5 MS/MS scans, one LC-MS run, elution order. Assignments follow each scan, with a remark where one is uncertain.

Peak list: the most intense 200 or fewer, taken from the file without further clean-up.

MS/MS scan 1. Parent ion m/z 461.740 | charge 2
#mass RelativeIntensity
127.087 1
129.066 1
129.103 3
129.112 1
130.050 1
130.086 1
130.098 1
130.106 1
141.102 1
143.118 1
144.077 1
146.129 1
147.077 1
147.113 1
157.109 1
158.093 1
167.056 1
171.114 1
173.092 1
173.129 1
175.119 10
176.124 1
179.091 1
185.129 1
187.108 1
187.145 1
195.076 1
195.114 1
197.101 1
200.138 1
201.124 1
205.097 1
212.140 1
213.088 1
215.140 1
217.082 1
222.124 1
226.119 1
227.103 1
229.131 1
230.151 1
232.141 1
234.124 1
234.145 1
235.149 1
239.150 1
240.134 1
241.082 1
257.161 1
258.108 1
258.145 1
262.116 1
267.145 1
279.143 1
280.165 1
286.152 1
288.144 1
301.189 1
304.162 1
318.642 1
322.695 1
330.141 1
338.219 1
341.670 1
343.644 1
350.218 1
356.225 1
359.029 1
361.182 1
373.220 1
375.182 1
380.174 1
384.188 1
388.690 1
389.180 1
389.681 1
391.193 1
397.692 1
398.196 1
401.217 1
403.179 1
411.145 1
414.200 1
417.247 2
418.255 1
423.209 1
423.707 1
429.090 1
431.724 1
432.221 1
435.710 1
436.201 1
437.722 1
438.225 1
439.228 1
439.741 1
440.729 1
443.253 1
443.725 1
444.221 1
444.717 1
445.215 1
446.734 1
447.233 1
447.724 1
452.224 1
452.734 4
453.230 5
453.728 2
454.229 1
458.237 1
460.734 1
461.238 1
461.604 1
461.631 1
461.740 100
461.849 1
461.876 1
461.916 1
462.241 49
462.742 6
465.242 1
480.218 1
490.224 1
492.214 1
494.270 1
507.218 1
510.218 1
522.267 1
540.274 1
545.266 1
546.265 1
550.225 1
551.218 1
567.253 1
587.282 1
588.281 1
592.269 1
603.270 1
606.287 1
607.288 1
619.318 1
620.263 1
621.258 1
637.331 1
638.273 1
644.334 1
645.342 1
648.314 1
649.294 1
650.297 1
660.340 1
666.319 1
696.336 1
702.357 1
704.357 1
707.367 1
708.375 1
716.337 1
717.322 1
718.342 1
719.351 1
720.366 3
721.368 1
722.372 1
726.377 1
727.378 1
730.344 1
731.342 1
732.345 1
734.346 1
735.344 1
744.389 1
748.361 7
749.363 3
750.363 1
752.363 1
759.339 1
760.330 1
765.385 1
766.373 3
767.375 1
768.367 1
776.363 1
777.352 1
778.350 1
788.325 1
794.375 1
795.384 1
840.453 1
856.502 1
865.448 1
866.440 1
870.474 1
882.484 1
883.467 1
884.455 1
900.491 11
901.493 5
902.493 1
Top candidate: no reliable match

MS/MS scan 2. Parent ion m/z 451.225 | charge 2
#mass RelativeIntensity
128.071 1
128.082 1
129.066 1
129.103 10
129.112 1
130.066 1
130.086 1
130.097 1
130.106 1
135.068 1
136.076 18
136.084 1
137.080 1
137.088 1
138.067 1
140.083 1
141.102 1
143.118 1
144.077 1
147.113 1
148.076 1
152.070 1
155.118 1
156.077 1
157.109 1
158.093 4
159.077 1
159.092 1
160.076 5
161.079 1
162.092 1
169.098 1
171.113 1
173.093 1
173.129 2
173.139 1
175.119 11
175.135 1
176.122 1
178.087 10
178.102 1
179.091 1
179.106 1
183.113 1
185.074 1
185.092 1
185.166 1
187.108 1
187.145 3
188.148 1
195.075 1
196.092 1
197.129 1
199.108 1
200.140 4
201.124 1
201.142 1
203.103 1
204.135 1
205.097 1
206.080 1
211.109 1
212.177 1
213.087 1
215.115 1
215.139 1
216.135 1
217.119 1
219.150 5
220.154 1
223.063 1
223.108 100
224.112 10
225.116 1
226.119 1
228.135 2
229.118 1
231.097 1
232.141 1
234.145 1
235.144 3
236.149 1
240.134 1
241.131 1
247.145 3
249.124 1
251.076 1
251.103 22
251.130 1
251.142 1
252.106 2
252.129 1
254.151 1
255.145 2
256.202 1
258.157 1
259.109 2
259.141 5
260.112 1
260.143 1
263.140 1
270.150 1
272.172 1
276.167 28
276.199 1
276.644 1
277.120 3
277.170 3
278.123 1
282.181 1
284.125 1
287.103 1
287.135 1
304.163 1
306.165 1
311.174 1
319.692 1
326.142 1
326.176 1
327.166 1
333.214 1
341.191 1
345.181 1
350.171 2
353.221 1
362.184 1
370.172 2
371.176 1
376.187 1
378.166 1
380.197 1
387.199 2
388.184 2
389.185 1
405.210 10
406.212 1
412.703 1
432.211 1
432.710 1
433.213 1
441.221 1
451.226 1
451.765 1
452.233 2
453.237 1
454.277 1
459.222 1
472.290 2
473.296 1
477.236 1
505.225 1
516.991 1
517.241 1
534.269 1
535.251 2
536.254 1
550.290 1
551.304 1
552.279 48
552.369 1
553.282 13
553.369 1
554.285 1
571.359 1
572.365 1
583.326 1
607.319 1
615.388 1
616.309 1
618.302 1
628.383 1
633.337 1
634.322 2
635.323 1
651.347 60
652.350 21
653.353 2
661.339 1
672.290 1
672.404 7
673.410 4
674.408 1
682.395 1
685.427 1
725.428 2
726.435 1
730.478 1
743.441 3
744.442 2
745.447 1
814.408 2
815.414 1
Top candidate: SYVFQ[+0.9840]TR (high)
Intensity explained: 78%
Bonds covered: 6 of 6
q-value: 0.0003
Peak identities: 129.112 [Imm-R] | 136.076 [Imm-Y] | 137.080 [Imm-Y 13C] | 157.109 [y1-H2O] | 158.093 [y1-NH3] | 175.119 [y1] | 176.122 [y1 13C] | 203.103 [internal-Q[+0.9840]T-CO] | 213.087 [internal-Q[+0.9840]T-H2O] | 219.150 [internal-VF-CO] | 220.154 [internal-VF-CO 13C] | 223.108 [a2] | 224.112 [a2 13C] | 225.116 [a2 13C2] | 231.097 [internal-Q[+0.9840]T] | 235.144 [internal-YV-CO] | 236.149 [internal-YV-CO 13C] | 247.145 [internal-VF] | 249.124 [internal-FQ[+0.9840]-CO] | 251.103 [b2] | 252.106 [b2 13C] | 258.157 [y2-H2O] | 259.141 [y2-NH3] | 260.143 [y2-NH3 13C] | 263.140 [internal-YV] | 276.167 [y2] | 276.644 [y4²⁺] | 277.120 [internal-FQ[+0.9840]] | 278.123 [internal-FQ[+0.9840] 13C] | 326.176 [y5²⁺] | 350.171 [b3] | 376.187 [internal-VFQ[+0.9840]] | 378.166 [internal-FQ[+0.9840]T] | 387.199 [y3-H2O] | 388.184 [y3-NH3] | 389.185 [y3-NH3 13C] | 405.210 [y3] | 406.212 [y3 13C] | 451.226 [parent²⁺] | 477.236 [internal-VFQ[+0.9840]T] | 534.269 [y4-H2O] | 535.251 [y4-NH3] | 536.254 [y4-NH3 13C] | 552.279 [y4] | 553.282 [y4 13C] | 554.285 [y4 13C2] | 633.337 [y5-H2O] | 634.322 [y5-NH3] | 635.323 [y5-NH3 13C] | 651.347 [y5] | 652.350 [y5 13C] | 653.353 [y5 13C2] | 814.408 [y6] | 815.414 [y6 13C]

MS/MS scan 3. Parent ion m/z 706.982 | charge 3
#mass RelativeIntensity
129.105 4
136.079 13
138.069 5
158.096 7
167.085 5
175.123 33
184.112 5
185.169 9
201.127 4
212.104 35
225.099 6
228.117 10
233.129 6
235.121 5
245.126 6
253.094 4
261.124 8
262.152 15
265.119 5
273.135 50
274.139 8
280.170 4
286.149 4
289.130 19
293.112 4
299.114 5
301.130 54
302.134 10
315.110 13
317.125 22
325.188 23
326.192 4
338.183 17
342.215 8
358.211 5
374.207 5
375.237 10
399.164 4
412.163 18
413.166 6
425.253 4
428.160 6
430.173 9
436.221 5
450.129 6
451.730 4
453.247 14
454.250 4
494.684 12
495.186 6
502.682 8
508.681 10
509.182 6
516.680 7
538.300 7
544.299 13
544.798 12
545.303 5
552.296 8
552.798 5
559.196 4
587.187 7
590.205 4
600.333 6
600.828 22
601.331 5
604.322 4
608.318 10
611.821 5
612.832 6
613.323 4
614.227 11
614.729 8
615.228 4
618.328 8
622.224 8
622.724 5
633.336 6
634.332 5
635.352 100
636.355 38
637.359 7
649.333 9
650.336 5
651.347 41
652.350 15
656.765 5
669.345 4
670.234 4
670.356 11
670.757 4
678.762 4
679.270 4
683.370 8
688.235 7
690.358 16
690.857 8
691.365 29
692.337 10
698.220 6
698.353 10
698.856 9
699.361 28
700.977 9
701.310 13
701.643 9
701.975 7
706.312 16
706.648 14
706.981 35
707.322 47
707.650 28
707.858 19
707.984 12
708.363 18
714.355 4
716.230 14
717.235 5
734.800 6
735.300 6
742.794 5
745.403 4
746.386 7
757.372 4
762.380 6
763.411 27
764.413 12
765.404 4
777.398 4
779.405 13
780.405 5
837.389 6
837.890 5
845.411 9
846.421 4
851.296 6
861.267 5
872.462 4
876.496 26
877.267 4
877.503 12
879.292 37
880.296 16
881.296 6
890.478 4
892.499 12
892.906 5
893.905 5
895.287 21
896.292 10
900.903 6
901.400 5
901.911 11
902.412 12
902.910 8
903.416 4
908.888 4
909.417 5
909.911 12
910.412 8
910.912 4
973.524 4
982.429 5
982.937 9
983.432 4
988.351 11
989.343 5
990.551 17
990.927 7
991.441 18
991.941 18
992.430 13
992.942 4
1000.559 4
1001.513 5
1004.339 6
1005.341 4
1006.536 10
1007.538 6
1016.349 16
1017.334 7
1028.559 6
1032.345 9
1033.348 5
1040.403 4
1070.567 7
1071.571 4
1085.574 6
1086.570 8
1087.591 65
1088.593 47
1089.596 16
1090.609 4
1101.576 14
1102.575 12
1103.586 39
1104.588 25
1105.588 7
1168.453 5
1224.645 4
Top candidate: no peptide assigned

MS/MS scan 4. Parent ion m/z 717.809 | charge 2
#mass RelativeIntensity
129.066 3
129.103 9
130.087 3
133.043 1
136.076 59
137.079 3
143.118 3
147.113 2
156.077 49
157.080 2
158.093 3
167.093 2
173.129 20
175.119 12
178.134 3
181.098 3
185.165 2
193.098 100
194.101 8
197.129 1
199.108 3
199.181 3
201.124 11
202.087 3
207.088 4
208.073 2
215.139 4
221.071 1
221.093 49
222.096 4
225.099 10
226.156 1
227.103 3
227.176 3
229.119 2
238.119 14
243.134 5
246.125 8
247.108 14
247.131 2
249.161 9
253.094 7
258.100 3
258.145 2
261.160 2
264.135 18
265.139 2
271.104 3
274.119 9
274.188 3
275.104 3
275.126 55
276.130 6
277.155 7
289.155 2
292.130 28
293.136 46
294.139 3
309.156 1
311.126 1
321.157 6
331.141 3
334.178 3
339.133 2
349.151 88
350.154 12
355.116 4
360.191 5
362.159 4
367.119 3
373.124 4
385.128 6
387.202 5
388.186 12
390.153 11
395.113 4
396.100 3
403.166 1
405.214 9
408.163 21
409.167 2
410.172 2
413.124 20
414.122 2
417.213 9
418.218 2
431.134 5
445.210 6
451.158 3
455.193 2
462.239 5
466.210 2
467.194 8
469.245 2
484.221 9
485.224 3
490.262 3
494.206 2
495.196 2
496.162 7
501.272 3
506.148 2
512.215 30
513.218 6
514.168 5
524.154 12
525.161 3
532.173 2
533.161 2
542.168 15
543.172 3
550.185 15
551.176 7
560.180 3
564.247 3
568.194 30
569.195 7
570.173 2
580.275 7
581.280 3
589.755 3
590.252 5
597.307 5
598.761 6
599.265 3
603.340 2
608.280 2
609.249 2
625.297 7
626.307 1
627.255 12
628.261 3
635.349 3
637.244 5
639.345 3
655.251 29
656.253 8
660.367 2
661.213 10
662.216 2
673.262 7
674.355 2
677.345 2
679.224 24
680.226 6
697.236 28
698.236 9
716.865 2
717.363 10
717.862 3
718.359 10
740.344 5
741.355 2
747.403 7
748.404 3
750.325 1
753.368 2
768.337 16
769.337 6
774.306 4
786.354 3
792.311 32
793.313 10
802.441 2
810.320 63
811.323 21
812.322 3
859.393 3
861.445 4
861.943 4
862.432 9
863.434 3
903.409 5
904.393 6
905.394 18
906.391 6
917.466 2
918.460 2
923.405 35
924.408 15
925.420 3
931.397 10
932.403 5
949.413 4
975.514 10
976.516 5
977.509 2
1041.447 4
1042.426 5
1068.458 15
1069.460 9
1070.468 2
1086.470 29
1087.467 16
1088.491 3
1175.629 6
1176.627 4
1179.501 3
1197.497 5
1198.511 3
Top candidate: GYQYILEC[+57.0215]DHH (high)
Intensity explained: 65%
Bonds covered: 9 of 10
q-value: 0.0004
Termini: one end was not made by the enzyme
Peak identities: 133.043 [Imm-C(cam)] | 136.076 [Imm-Y] | 137.079 [Imm-Y 13C] | 156.077 [y1] | 157.080 [y1 13C] | 193.098 [a2] | 194.101 [a2 13C] | 199.181 [internal-IL-CO] | 215.139 [internal-LE-CO] | 221.093 [b2] | 222.096 [b2 13C] | 225.099 [internal-DH-CO] | 227.176 [internal-IL] | 243.134 [internal-LE] | 249.161 [internal-YI-CO] | 253.094 [internal-DH] | 264.135 [internal-YQ-CO] | 265.139 [internal-YQ-CO 13C] | 275.126 [y2-H2O] | 276.130 [y2-H2O 13C] | 277.155 [internal-YI] | 292.130 [internal-YQ] | 293.136 [y2] | 294.139 [y2 13C] | 321.157 [a3] | 331.141 [b3-H2O] | 349.151 [b3] | 350.154 [b3 13C] | 390.153 [y3-H2O] | 403.166 [internal-LEC[+57.0215]] | 405.214 [internal-QYI] | 408.163 [y3] | 409.167 [y3 13C] | 413.124 [internal-C[+57.0215]DH] | 455.193 [internal-YQY] | 484.221 [a4] | 485.224 [a4 13C] | 494.206 [b4-H2O] | 512.215 [b4] | 513.218 [b4 13C] | 542.168 [internal-EC[+57.0215]DH] | 543.172 [internal-EC[+57.0215]DH 13C] | 550.185 [y4-H2O] | 568.194 [y4] | 569.195 [y4 13C] | 597.307 [a5] | 598.761 [y9-H2O²⁺] | 599.265 [y9-H2O²⁺ 13C] | 625.297 [b5] | 679.224 [y5-H2O] | 680.226 [y5-H2O 13C] | 697.236 [y5] | 698.236 [y5 13C] | 792.311 [y6-H2O] | 793.313 [y6-H2O 13C] | 810.320 [y6] | 811.323 [y6 13C] | 812.322 [y6 13C2] | 905.394 [y7-H2O] | 906.391 [y7-H2O 13C] | 923.405 [y7] | 924.408 [y7 13C] | 925.420 [y7 13C2] | 1068.458 [y8-H2O] | 1069.460 [y8-H2O 13C] | 1070.468 [y8-H2O 13C2] | 1086.470 [y8] | 1087.467 [y8 13C] | 1197.497 [y9-NH3]

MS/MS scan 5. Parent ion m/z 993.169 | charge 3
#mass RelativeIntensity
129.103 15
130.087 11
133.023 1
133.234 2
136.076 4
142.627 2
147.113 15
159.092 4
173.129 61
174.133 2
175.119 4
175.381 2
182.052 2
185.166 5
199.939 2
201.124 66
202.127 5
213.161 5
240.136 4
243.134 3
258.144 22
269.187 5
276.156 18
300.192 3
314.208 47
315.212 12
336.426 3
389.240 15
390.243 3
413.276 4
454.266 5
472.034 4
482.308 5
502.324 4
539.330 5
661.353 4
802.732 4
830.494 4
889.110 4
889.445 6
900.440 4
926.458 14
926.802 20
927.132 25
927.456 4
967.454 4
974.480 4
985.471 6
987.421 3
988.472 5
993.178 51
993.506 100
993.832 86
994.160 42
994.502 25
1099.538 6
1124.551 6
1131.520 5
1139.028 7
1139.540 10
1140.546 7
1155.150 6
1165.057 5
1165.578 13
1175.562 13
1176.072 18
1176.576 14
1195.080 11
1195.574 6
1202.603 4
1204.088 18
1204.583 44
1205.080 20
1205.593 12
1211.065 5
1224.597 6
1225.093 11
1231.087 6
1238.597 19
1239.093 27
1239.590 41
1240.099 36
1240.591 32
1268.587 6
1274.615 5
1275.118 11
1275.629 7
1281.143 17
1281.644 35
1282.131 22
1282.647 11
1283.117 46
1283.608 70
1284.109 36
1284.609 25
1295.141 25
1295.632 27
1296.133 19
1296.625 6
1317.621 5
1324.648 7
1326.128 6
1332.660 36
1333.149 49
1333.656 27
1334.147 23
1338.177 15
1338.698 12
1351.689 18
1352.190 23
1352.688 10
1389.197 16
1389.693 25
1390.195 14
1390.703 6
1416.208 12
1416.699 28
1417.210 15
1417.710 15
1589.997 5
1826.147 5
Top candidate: SIIVSAGPWVAFEQSNFRGEMFILEK plus a sodium ion in place of a proton (+21.982 Da), site not determined (low)
Peak identities: 129.103 [y1-H2O] | 130.087 [y1-NH3] | 147.113 [y1] | 159.092 [Imm-W] | 173.129 [a2] | 174.133 [a2 13C] | 185.166 [internal-IV-CO] | 201.124 [b2] | 202.127 [b2 13C] | 213.161 [internal-IV] | 243.134 [internal-LE] | 258.144 [y2-H2O] | 276.156 [y2] | 300.192 [internal-IVS] | 314.208 [b3] | 315.212 [b3 13C] | 389.240 [y3] | 390.243 [y3 13C] | 413.276 [b4] | 502.324 [y4] | 988.472 [y8] | 1099.538 [b20²⁺] | 1165.057 [b21²⁺] | 1175.562 [y19²⁺] | 1176.072 [y19²⁺ 13C] | 1176.576 [y19²⁺ 13C2] | 1195.080 [y20-H2O²⁺] | 1195.574 [y20-H2O²⁺ 13C] | 1204.088 [y20²⁺] | 1204.583 [y20²⁺ 13C] | 1205.080 [y20²⁺ 13C2] | 1231.087 [y21-NH3²⁺] | 1238.597 [b22²⁺] | 1239.093 [b22²⁺ 13C] | 1239.590 [b22²⁺ 13C2] | 1240.099 [b22²⁺ 13C3] | 1274.615 [y10-NH3] | 1275.629 [y10-NH3 13C] | 1283.117 [y22²⁺] | 1283.608 [y22²⁺ 13C] | 1284.109 [y22²⁺ 13C2] | 1284.609 [y22²⁺ 13C3] | 1295.141 [b23²⁺] | 1295.632 [b23²⁺ 13C] | 1296.133 [b23²⁺ 13C2] | 1296.625 [b23²⁺ 13C3] | 1332.660 [y23²⁺] | 1351.689 [b24²⁺] | 1352.190 [b24²⁺ 13C] | 1352.688 [b24²⁺ 13C2] | 1389.197 [y24²⁺] | 1389.693 [y24²⁺ 13C] | 1390.195 [y24²⁺ 13C2] | 1390.703 [y24²⁺ 13C3] | 1416.208 [b25²⁺] | 1416.699 [b25²⁺ 13C] | 1417.210 [b25²⁺ 13C2] | 1417.710 [b25²⁺ 13C3]

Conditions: The sample under study is from Homo sapiens. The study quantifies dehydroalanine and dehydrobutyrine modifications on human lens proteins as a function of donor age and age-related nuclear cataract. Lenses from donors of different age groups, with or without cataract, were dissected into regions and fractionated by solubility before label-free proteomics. Lens regions homogenized and split into water-soluble, urea-soluble and urea-insoluble fractions; reduced, alkylated, trypsin-digested, STAGE-tip cleaned; nanoLC C18 90-min gradient, Q Exactive Plus, data-dependent HCD MS/MS. Proteins were proteolysed with trypsin. Fragmented using HCD.